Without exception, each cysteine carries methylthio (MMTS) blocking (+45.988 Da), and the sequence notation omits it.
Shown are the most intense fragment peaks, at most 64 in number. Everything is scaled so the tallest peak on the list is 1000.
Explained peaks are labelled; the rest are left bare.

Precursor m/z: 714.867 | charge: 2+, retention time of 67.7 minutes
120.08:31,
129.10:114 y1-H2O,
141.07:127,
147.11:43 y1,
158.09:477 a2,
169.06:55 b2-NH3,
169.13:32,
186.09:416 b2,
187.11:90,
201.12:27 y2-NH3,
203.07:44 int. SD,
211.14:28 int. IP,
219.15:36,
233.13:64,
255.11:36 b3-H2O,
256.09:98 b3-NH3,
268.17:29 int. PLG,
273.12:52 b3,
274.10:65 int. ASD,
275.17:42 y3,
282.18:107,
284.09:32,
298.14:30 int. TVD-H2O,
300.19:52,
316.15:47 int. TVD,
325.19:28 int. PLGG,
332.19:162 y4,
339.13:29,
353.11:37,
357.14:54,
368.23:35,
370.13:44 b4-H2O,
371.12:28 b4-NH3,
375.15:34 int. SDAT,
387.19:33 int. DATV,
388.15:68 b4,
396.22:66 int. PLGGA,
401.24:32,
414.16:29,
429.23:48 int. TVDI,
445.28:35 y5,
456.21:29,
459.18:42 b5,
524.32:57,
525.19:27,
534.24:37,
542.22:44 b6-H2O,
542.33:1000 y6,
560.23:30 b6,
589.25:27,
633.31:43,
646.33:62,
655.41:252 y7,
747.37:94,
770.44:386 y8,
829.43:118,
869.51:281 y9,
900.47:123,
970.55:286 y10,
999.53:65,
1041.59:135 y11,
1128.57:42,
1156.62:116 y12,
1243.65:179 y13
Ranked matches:
* NASDATVDIPLGGAK | almost certain
PTMs: none | Chemical formula: C60H101N17O23 | Bonds covered: 12 of 14 | Protein: Secretory carrier-associated membrane protein (AXG93_59s1310, A0A176W508) | Taxon: Marchantia polymorpha | Observed mass: 1427.719 Da

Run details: The sample was obtained from Marchantia polymorpha. The peptides result from digestion with trypsin. Fragmentation was carried out by HCD, with Orbitrap Exploris 480 as the instrument.